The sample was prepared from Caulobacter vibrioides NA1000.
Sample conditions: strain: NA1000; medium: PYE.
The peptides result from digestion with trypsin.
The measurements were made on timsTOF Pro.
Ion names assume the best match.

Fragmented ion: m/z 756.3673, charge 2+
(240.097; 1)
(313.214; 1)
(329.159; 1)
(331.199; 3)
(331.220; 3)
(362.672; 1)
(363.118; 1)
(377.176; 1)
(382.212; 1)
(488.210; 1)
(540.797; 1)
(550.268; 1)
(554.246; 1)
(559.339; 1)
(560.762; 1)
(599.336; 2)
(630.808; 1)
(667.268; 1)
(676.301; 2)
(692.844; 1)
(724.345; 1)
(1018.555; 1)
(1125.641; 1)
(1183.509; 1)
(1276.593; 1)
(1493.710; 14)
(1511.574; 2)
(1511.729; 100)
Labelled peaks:
331.220 y2 +RR
559.339 y4 +LD
1018.555 y9
1511.729 parent
Match: ESYNSGMIALDRR 90%
Modifications: none
Formula: C62H102N20O22S
Mass error: +0.1 ppm
Backbone bonds with an ion: 3 of 12
Protein match: TonB dependent receptor (CCNA_02743, A0A0H3C9W4)
Protein's organism: Caulobacter vibrioides
Stretches of unproven order: E1-N4, S5-A9, L10-D11